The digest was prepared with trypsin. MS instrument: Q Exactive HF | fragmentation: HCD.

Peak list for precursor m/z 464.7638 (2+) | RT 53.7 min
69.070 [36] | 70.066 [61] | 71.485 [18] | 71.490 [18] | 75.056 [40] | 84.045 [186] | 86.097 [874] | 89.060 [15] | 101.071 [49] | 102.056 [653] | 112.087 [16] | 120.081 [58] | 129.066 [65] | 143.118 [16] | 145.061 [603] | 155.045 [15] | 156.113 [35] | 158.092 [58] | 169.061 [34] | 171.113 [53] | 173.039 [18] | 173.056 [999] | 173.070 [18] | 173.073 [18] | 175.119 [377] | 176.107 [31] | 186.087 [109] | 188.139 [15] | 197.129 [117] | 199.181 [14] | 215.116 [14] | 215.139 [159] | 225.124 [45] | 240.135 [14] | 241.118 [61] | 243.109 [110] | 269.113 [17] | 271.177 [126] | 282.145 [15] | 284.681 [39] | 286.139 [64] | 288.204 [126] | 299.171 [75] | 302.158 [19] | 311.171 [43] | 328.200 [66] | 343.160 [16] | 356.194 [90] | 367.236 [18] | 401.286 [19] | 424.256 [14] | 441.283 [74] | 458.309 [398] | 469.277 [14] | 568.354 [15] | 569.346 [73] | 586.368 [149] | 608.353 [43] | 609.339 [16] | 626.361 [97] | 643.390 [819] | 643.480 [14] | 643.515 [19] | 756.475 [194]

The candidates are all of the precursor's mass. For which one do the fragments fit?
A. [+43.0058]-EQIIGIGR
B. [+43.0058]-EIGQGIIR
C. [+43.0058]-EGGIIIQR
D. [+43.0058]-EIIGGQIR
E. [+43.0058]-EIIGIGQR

B
Tally of matched b and y ions: 3 for A, 10 for B, 4 for C, 6 for D and 6 for E.

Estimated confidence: 90%
Ion assignments: 84.045: immonium E-H2O | 86.097: immonium L/I | 101.071: immonium Q | 102.056: immonium E | 112.087: immonium R-NH3 | 143.118: internal IG-CO | 145.061: a1+ | 158.092: y1-NH3+ | 171.113: internal IG | 173.056: b1+ | 175.119: y1+ | 186.087: internal GQ | 243.109: internal GQG | 271.177: y2-NH3+ | 286.139: b2+ | 288.204: y2+ | 299.171: internal IGQ | 343.160: b3+ | 356.194: internal IGQG | 401.286: y3+ | 441.283: y4-NH3+ | 458.309: y4+ | 569.346: y5-NH3+ | 586.368: y5+ | 626.361: y6-NH3+ | 643.390: y6+ | 756.475: y7+